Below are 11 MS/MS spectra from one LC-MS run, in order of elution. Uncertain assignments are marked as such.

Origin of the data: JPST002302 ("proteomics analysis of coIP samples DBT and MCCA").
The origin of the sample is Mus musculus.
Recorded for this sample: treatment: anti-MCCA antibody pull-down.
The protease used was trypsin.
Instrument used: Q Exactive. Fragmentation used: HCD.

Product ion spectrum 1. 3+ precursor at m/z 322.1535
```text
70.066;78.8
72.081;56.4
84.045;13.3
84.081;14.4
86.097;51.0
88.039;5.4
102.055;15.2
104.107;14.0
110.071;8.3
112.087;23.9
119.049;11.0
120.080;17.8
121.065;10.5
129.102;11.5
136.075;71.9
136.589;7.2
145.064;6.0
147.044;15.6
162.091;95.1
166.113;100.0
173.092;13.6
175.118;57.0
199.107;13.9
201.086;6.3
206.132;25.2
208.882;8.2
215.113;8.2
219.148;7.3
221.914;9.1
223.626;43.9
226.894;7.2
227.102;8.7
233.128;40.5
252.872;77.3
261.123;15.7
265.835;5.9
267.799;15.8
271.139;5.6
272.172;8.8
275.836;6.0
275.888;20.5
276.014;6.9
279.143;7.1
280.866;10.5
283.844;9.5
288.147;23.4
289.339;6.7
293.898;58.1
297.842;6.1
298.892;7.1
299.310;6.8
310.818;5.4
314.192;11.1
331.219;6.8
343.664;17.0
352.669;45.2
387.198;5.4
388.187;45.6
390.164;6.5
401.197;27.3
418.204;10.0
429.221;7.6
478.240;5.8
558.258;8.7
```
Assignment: (+26)-YAEEDRR
ID confidence: probable
Calculated mass: 963.4410 Da; Intensity explained: 50%; Taxon: Mus musculus; Measured neutral mass: 963.439 Da
Assignments:
84.045	imm E-H2O
88.039	imm D
102.055	imm E
112.087	imm R-NH3
136.075	imm Y
162.091	a1+
166.113	y2++
173.092	int. AE-CO
175.118	y1+
201.086	int. AE
215.113	y3-NH3++
223.626	y3++
233.128	a2+
261.123	b2+
279.143	y4-H2O++
288.147	y4++
314.192	y2-NH3+
331.219	y2+
343.664	y5-H2O++
352.669	y5++
388.187	y6++
390.164	b3+
429.221	y3-NH3+
558.258	y4-NH3+

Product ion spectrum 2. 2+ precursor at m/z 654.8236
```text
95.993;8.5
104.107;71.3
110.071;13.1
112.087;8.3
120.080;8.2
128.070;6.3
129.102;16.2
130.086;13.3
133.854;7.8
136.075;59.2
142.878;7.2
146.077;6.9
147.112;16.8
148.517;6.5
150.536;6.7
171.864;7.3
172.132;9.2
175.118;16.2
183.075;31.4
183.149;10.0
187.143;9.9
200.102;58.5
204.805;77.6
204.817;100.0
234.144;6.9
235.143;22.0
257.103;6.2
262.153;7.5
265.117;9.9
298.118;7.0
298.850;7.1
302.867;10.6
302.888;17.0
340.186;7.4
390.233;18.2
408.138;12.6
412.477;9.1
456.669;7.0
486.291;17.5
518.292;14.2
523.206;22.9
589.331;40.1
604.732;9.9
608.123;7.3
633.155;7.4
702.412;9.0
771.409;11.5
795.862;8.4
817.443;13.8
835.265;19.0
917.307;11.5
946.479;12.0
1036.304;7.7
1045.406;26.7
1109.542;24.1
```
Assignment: AQYEDIAQK(fo)SK
ID confidence: probable
Calculated mass: 1307.6357 Da; Intensity explained: 35%; Measured neutral mass: 1307.633 Da
Assignments:
129.102	y1-H2O+
130.086	y1-NH3+
136.075	imm Y
147.112	y1+
183.075	b2-NH3+
200.102	b2+
234.144	y2+
390.233	y3+
408.138	int. YED
518.292	y4+
589.331	y5+
702.412	y6+
817.443	y7+
946.479	y8+
1109.542	y9+

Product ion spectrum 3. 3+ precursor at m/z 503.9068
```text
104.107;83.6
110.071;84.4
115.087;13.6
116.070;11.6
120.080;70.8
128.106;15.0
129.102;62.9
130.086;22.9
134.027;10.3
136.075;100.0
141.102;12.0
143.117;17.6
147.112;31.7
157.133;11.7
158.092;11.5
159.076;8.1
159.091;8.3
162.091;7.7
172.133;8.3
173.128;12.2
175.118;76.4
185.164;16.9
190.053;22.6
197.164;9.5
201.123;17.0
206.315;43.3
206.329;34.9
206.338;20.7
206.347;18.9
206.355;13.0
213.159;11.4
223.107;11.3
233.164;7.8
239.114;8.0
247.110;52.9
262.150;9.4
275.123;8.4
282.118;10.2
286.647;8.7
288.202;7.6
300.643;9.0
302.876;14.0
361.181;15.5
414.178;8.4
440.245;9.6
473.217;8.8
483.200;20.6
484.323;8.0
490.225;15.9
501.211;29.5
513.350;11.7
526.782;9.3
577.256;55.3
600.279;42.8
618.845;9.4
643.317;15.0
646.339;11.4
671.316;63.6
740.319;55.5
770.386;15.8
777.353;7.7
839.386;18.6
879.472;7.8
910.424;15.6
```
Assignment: M(ox)GVQS(-h2o)VAVYSEADR
ID confidence: likely
Measured neutral mass: 1508.699 Da
Assignments:
136.075	imm Y
158.092	y1-NH3+
175.118	y1+
361.181	y3+
414.178	b4-H2O+
473.217	a5+
483.200	b5-H2O+
490.225	y4+
501.211	b5+
577.256	y5+
600.279	b6+
643.317	a7+
671.316	b7+
740.319	y6+
770.386	b8+
839.386	y7+
910.424	y8+

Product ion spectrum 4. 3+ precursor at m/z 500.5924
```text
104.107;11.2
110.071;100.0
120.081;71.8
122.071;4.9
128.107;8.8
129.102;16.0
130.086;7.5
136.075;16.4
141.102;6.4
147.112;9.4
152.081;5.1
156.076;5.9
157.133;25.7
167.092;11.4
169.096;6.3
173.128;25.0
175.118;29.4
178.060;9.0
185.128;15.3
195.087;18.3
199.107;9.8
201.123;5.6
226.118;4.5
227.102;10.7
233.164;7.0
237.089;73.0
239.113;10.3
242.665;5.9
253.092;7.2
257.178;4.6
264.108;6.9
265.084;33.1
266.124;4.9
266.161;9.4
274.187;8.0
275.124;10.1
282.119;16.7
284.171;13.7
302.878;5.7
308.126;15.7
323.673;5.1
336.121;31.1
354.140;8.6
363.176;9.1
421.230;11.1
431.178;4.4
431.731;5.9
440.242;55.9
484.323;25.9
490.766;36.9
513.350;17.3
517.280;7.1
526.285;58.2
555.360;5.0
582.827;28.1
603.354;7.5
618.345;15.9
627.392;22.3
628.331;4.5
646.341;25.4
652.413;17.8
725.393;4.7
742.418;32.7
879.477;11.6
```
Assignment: C(triox)LALATHDNPLKR
ID confidence: probable
Calculated mass: 1498.7562 Da; Intensity explained: 58%; Taxon: Mus musculus; Measured neutral mass: 1498.755 Da
Assignments:
110.071	imm H
157.133	int. LA-CO
175.118	y1+
185.128	int. LA
237.089	a2+
239.113	int. TH
253.092	int. HD
257.178	y4++
265.084	b2+
308.126	a3+
336.121	b3+
354.140	int. THD
431.731	y7-NH3++
440.242	y7++
490.766	y8++
513.350	y4+
517.280	y9-H2O++
526.285	y9++
582.827	y10++
618.345	y11++
627.392	y5+
725.393	y6-NH3+
742.418	y6+
879.477	y7+

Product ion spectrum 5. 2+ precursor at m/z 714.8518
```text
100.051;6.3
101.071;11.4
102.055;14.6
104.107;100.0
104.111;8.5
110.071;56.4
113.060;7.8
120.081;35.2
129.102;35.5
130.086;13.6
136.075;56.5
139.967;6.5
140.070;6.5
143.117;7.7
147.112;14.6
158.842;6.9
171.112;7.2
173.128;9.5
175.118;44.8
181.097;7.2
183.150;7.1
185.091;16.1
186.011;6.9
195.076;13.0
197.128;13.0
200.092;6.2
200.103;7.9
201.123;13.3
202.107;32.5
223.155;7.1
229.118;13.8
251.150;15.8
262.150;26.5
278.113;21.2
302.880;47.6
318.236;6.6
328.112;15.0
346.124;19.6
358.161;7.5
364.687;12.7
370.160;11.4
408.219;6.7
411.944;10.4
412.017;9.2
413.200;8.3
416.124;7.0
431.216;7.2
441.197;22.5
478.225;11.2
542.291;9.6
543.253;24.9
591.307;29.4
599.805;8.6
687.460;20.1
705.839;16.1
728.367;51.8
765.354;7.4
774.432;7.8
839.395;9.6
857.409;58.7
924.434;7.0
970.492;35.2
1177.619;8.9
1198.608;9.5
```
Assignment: ETDLLQ(deam)HLSESR
ID confidence: confident
Calculated mass: 1427.6892 Da; Intensity explained: 39%; Taxon: Mus musculus; Measured neutral mass: 1427.689 Da
Assignments:
102.055	a1+
110.071	imm H
175.118	y1+
262.150	y2+
328.112	b3-H2O+
346.124	b3+
364.687	y6++
441.197	b4-H2O+
478.225	y4+
542.291	y9++
591.307	y5+
599.805	y10++
705.839	prec-H2O++
728.367	y6+
839.395	y7-H2O+
857.409	y7+
970.492	y8+
1198.608	y10+

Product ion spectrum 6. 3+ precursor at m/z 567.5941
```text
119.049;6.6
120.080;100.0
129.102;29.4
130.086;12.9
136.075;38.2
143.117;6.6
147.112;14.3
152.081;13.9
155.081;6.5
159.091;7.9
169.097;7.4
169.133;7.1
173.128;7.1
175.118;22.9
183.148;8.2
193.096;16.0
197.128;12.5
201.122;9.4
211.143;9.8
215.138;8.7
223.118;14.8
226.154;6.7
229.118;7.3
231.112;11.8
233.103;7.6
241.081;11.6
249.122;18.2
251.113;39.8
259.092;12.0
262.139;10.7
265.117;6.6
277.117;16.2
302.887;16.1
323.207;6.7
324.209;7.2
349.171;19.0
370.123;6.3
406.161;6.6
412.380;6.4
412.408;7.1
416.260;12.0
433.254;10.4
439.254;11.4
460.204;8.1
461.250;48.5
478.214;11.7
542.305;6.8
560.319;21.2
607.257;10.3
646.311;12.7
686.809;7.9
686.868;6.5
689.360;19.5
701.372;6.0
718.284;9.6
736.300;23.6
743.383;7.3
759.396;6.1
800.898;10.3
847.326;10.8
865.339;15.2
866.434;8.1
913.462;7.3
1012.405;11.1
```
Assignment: (ac)-HAPLVEFEEEESDK
ID confidence: probable
Calculated mass: 1699.7577 Da; Intensity explained: 66%; Taxon: Mus musculus; Measured neutral mass: 1699.760 Da
Assignments:
120.080	imm F
129.102	y1-H2O+
130.086	y1-NH3+
147.112	y1+
152.081	a1+
169.097	int. AP
183.148	int. PL-CO
201.122	int. VE-CO
211.143	int. PL
223.118	a2+
229.118	int. VE
233.103	b2-H2O+
241.081	int. EE-H2O
249.122	int. EF-CO
251.113	b2+
259.092	int. EE
262.139	y2+
277.117	int. EF
349.171	y3+
406.161	int. EFE
433.254	a4+
439.254	int. PLVE
460.204	y4-H2O+
461.250	b4+
478.214	y4+
542.305	b5-H2O+
560.319	b5+
607.257	y5+
689.360	b6+
718.284	y6-H2O+
736.300	y6+
847.326	y7-H2O+
865.339	y7+
1012.405	y8+

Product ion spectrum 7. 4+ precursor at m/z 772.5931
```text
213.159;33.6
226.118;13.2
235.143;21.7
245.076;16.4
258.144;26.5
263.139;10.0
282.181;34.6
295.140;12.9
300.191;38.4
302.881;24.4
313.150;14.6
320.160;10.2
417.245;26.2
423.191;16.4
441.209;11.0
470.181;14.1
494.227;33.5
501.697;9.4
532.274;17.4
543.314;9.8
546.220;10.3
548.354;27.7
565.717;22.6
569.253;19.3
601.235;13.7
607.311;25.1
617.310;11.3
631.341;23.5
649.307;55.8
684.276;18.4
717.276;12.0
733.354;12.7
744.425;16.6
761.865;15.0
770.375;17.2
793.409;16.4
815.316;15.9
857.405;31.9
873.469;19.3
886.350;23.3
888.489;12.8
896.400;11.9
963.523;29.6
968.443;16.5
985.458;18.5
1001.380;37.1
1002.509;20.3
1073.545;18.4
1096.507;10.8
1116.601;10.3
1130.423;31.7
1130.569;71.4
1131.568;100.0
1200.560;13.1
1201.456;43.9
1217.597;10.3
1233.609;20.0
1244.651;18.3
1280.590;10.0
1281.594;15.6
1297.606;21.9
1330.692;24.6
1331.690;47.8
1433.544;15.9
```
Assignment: NSMHVDMADEAYSIGPAPSQQSYLAM(ox)EK via the M+1 peak
ID confidence: confident
Calculated mass: 3085.3467 Da; Intensity explained: 51%; Taxon: Mus musculus; Measured neutral mass: 3086.343 Da (M+1 peak)
Assignments:
226.118	int. GPA
245.076	int. DE
258.144	y2-H2O+
295.140	int. PSQ-H2O
313.150	int. PSQ
423.191	y3+
441.209	int. PSQQ
470.181	b4+
494.227	y4+
543.314	y5-CH4SO+
565.717	b10++
569.253	b5+
601.235	b11++
607.311	y5+
617.310	y11-CH4SO++
649.307	y11++
684.276	b6+
717.276	b13-H2O++
733.354	y13++
761.865	y14++
770.375	y6+
793.409	y7-CH4SO+
815.316	b7+
857.405	y7+
886.350	b8+
968.443	y8-NH3+
985.458	y8+
1001.380	b9+
1096.507	y9-NH3+
1130.423	b10+
1200.560	y10+
1201.456	b11+
1233.609	y11-CH4SO+
1280.590	y11-NH3+
1281.594	y11-NH3+ iso1
1297.606	y11+
1433.544	b13-H2O+

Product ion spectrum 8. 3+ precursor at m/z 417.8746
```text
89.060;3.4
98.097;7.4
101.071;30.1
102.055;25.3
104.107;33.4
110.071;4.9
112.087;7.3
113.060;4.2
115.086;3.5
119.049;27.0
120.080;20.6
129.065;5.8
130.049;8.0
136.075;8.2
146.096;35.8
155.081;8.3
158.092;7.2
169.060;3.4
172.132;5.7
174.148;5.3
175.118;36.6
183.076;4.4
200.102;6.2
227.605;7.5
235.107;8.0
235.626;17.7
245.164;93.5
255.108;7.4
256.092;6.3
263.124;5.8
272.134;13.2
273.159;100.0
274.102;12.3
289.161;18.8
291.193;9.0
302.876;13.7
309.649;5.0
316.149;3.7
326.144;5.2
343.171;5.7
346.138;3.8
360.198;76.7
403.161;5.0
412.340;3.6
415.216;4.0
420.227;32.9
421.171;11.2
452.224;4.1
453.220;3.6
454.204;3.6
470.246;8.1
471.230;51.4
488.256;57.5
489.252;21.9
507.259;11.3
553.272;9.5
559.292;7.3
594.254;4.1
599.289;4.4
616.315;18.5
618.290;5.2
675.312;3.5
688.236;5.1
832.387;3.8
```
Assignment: (+26)-VFFSEGAQANR
ID confidence: probable
Calculated mass: 1250.6044 Da; Intensity explained: 72%; Taxon: Mus musculus; Measured neutral mass: 1250.602 Da
Assignments:
98.097	a1+
101.071	imm Q
102.055	imm E
112.087	imm R-NH3
120.080	imm F
129.065	int. GA
158.092	y1-NH3+
175.118	y1+
200.102	int. AQ
235.107	int. FS
245.164	a2+
256.092	int. SEG-H2O
272.134	y2-NH3+
273.159	b2+
274.102	int. SEG
289.161	y2+
343.171	y3-NH3+
360.198	y3+
420.227	b3+
421.171	int. FSEG
470.246	y4-H2O+
471.230	y4-NH3+
488.256	y4+
489.252	b4-H2O+
507.259	b4+
559.292	y5+
599.289	y6-NH3+
616.315	y6+
618.290	b5-H2O+
675.312	b6-H2O+
832.387	y8+

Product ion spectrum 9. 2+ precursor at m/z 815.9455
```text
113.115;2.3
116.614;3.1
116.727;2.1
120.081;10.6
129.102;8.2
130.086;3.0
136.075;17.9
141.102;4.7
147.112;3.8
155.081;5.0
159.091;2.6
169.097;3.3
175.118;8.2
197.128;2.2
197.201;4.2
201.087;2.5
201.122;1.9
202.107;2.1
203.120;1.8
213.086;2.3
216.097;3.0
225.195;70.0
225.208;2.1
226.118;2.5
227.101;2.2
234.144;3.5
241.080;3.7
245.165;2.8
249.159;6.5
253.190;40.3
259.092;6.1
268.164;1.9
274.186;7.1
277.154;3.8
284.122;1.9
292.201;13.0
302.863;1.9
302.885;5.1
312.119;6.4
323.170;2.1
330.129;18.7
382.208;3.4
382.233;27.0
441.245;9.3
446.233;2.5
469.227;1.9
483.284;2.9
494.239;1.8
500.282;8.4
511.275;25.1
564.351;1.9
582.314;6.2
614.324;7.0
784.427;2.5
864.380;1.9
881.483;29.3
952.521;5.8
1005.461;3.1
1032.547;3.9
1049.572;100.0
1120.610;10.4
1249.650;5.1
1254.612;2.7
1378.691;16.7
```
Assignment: (+26)-IIEEAPAPGINPEVR
ID confidence: probable
Calculated mass: 1629.8726 Da; Intensity explained: 78%; Taxon: Mus musculus; Measured neutral mass: 1629.876 Da
Assignments:
141.102	int. AP-CO
155.081	int. PG
169.097	int. AP
175.118	y1+
201.087	int. EA
225.195	a2+
226.118	int. APG
227.101	int. PE
241.080	int. EE-H2O
253.190	b2+
259.092	int. EE
268.164	int. PGI
274.186	y2+
312.119	int. EEA-H2O
323.170	int. PAPG
330.129	int. EEA
382.208	int. PGIN
382.233	b3+
441.245	y8++
483.284	a4+
500.282	y4+
511.275	b4+
582.314	b5+
614.324	y5+
784.427	y7+
881.483	y8+
952.521	y9+
1032.547	y10-NH3+
1049.572	y10+
1120.610	y11+
1249.650	y12+
1378.691	y13+

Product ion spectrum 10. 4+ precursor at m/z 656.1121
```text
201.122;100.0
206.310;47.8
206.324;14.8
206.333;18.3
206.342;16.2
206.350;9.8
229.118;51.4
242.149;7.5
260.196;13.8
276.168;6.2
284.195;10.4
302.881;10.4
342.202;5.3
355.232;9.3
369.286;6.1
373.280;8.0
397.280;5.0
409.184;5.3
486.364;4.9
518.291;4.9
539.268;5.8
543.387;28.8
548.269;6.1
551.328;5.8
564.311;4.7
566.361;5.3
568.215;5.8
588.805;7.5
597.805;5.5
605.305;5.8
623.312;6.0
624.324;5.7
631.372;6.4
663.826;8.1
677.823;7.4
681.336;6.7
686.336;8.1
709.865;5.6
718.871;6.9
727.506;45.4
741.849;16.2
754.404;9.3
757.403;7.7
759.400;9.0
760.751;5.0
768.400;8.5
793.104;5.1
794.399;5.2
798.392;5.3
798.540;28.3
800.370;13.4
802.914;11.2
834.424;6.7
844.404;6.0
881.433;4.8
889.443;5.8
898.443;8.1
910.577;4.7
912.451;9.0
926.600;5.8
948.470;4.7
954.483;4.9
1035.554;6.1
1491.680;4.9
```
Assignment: DLLPSHSTIAK(cam)ESVC(cam)QAALGLILK
ID confidence: possible
Runners-up: DLLPSH(cam)STIAKESVC(cam)QAALGLILK, unlikely
Measured neutral mass: 2620.419 Da
Assignments (best match):
201.122	a2+
229.118	b2+
242.149	int. ALG
260.196	y2+
284.195	int. LGL
342.202	b3+
355.232	int. ALGL
373.280	y3+
397.280	int. LGLI
409.184	int. PSHS
486.364	y4+
543.387	y5+
623.312	int. PSHSTI
709.865	b13-H2O++
718.871	b13++
727.506	y7+
759.400	b14-H2O++
760.751	y21+++
768.400	b14++
798.540	y8+
912.451	b16++
926.600	y9+
1035.554	b10+

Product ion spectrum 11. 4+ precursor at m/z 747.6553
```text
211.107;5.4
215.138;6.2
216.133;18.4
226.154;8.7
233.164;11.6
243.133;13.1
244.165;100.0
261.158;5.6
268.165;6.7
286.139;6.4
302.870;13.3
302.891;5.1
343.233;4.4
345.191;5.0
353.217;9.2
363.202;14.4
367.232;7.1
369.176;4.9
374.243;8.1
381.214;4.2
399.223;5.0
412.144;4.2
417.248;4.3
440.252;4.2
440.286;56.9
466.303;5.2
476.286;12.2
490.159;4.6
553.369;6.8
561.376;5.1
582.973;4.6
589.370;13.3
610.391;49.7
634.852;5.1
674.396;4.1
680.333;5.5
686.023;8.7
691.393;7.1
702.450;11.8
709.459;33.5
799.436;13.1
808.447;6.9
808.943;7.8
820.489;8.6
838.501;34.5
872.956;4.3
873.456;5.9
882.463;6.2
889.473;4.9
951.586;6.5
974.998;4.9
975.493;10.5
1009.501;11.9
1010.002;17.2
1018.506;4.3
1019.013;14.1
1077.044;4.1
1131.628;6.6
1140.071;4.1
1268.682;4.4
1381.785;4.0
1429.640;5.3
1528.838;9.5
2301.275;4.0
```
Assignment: SKFILLDNTVHLFSM(ox)EGSIEVGIPVPK via the M+1 peak
ID confidence: confident
Calculated mass: 2985.5885 Da; Intensity explained: 85%; Taxon: Mus musculus; Measured neutral mass: 2986.592 Da (M+1 peak)
Assignments:
215.138	int. IE-CO
216.133	b2+
226.154	y2-H2O+
233.164	int. FI-CO
243.133	int. IE
244.165	y2+
261.158	int. FI
268.165	int. GIP
286.139	int. EVG
343.233	y3+
345.191	b3-H2O+
363.202	b3+
367.232	int. VGIP
374.243	int. FIL
399.223	int. IEVG
440.286	y4+
476.286	b4+
553.369	y5+
561.376	a5+
589.370	b5+
610.391	y6+
634.852	b11++
686.023	y19+++
691.393	b12++
702.450	b6+
709.459	y7+
799.436	b14-H2O++
808.447	b14++
808.943	b14++ iso1
820.489	y8-H2O+
838.501	y8+
872.956	b15-H2O++
873.456	b15-NH3++
951.586	y9+
974.998	b17++
975.493	b17++ iso1
1009.501	b18-H2O++
1010.002	b18-NH3++
1018.506	b18++
1019.013	b18++ iso1
1077.044	y20-NH3++
1131.628	b10+
1381.785	b12+
1528.838	b13+